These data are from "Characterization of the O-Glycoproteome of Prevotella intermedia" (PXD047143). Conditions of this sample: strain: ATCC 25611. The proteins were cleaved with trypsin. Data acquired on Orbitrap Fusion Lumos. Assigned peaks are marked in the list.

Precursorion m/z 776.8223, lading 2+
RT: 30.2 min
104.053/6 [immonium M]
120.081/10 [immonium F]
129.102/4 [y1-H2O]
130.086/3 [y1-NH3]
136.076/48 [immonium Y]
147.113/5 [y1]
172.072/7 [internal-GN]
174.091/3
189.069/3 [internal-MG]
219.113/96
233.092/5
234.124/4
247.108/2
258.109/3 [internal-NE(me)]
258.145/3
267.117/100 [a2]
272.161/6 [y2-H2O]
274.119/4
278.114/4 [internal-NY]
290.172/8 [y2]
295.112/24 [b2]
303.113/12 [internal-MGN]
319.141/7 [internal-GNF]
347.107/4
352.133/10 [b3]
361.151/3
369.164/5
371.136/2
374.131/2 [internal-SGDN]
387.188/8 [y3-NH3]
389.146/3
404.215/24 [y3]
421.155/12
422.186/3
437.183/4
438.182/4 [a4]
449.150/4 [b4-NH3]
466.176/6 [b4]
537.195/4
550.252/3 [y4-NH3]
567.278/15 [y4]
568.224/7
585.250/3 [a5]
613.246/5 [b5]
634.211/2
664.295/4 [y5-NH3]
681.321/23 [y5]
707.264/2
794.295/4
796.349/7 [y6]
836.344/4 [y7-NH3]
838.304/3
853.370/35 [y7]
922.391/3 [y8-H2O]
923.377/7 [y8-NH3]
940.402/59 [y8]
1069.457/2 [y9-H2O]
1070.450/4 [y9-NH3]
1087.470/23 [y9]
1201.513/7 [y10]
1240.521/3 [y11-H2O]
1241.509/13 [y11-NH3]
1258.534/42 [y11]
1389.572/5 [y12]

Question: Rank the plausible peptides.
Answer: YMGNFSGDNYNE(me)K
Confidence: fairly high, 90%